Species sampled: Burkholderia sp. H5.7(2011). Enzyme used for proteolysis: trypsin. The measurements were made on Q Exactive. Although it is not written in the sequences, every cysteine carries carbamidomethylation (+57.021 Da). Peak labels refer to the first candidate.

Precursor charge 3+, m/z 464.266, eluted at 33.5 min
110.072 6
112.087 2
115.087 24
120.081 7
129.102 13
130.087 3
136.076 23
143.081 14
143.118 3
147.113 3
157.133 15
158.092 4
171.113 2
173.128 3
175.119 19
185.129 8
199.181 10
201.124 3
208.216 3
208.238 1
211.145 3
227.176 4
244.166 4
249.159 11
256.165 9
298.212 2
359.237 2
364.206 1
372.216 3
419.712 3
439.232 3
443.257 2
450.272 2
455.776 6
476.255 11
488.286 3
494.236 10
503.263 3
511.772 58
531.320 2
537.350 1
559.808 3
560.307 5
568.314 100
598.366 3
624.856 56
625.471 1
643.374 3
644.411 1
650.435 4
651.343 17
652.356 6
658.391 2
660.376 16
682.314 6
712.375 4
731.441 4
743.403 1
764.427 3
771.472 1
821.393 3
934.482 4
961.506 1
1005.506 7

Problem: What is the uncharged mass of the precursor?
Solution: (m/z − 1.00728) × 3 = 1389.776 Da.

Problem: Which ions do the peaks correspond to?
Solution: 175.119 y1 +R | 439.232 y3 +TY | 682.314 y5 +NE | 419.712 y6 2+ +R | 476.255 y7 2+ +L | 511.772 y8 2+ +A | 568.314 y9 2+ +L | 624.856 y10 2+ +I | 660.376 y11 2+ +A | 143.081 b2 +AA | 256.165 b3 +I | 158.092 y1-NH3 | 821.393 y6-NH3 | 934.482 y7-NH3 | 1005.506 y8-NH3 | 503.263 y8-NH3 2+ | 115.087 a2 | 157.133 int. AI-CO | 185.129 int. AI | 199.181 int. IL-CO | 227.176 int. IL | 298.212 int. AIL | 112.087 immonium R-NH3 | 136.076 immonium Y

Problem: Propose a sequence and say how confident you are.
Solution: AAILALRNETYR
ID confidence: almost certain, 99%
Other contenders: -

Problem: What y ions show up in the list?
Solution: y1, y3, y5, y6, y7, y8, y9, y10 and y11.